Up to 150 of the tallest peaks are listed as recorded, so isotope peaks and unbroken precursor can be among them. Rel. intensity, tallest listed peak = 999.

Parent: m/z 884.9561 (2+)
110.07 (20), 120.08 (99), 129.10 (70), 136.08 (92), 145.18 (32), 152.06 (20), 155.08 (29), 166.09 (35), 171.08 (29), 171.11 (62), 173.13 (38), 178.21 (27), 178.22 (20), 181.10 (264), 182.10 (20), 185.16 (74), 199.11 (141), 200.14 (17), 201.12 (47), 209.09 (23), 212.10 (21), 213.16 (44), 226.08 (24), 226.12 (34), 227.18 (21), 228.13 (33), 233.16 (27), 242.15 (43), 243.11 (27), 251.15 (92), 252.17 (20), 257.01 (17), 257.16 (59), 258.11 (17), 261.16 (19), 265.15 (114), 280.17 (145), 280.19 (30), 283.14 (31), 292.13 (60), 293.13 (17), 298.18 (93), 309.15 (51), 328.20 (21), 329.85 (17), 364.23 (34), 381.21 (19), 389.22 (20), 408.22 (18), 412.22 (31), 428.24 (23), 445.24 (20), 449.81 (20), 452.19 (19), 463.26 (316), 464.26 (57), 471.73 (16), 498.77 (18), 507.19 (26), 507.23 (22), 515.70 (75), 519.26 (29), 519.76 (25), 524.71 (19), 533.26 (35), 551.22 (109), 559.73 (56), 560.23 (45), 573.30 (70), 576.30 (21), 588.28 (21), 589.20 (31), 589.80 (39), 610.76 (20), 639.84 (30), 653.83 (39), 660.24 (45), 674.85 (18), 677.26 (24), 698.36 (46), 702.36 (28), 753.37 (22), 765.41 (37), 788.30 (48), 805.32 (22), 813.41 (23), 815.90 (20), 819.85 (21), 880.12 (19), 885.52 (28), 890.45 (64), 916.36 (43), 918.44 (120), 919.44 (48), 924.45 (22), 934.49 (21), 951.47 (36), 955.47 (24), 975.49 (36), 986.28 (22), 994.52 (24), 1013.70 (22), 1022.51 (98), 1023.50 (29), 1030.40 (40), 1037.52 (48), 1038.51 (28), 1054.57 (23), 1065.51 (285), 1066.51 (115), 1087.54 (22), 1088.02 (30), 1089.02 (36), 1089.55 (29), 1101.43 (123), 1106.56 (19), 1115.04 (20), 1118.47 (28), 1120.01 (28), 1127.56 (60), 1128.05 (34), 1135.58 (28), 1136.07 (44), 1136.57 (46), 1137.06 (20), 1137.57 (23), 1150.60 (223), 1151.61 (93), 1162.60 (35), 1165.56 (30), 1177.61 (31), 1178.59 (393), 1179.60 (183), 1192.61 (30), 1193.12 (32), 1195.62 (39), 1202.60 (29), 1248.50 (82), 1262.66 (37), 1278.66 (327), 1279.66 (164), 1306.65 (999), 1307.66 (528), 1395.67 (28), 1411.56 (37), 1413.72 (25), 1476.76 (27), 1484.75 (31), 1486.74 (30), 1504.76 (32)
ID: GGGIAADRGYFIQPTVF
Confidence: 0.98
Calculated monoisotopic mass: 1767.8944 Da
Precursor mass error: +1.8 ppm
Intensity explained: 63%
Cleavages seen: 10 of 16
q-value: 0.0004
From protein: Aldehyde dehydrogenase, mitochondrial (ALDH2, P05091)
Position in protein: 387-403
Neutral mass: 1767.898 Da
Order not shown by the fragments: G1-I4, A6-R8, G9-Y10
Peaks accounted for: y1 166.09; y2 265.15; y4 463.26; y12 1413.72; y13 1484.75; b8 698.36; b10 918.44; b11 1065.51; b11^2+ 533.26; b12 1178.59; b12^2+ 589.80; b13 1306.65; b13^2+ 653.83; b14^2+ 702.36; b15 1504.76; y4-H2O 445.24; y5-H2O 573.30; b15-H2O 1486.74; a10 890.45; a11 1037.52; a12 1150.60; a13 1278.66; a15 1476.76; internal-GI 171.11; internal-TV-CO 173.13; internal-PT-H2O 181.10; internal-PT 199.11; internal-TV 201.12; internal-QP 226.12; internal-GGI 228.13; internal-FI-CO 233.16; internal-IQ 242.15; internal-AAD 258.11; internal-FI 261.16; internal-PTV-H2O 280.17; internal-PTV 298.18; internal-FIQ 389.22; imm. F 120.08; imm. Y 136.08; internal-PT-H2O 13C 182.10; y4 13C 464.26; b10 13C 919.44; b11 13C 1066.51; a12 13C 1151.61; b12 13C 1179.60; a13 13C 1279.66; b13 13C 1307.66

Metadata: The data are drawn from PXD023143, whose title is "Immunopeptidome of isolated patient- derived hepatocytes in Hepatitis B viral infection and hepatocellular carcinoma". Biological source: Homo sapiens. Sample conditions: extract: HLA-I bound peptides (immunoprecipitation). Enzyme: none (no digestion step). MS2 spectra: HCD, acquired on Orbitrap Fusion Lumos.